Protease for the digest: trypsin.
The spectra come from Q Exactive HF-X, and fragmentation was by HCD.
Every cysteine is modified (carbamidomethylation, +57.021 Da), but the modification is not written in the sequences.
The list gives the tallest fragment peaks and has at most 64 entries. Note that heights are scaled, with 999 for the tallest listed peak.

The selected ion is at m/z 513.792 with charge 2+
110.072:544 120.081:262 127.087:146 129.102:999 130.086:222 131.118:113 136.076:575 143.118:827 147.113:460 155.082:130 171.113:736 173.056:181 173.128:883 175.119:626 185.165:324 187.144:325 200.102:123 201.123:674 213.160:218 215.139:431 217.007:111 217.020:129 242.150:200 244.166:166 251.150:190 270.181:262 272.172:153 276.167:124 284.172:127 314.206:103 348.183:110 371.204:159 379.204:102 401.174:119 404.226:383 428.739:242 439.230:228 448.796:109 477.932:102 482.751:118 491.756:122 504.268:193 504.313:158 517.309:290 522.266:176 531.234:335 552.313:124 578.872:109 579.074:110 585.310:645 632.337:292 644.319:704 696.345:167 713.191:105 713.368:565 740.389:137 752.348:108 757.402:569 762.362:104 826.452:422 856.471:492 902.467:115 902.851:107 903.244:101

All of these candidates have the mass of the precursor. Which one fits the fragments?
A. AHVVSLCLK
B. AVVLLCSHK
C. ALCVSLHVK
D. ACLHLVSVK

B, namely AVVLLCSHK.

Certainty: near certain, 99%
Fragment ions:
mz,ion
129.102,y1-H2O+
143.118,a2+
171.113,b2+
644.319,y5+
757.402,y6+
110.072,Imm-H
856.471,y7+
147.113,y1+
531.234,y4+
270.181,b3+
428.739,y7++
130.086,y1-NH3+
371.204,y3+
284.172,y2+
379.204,y6++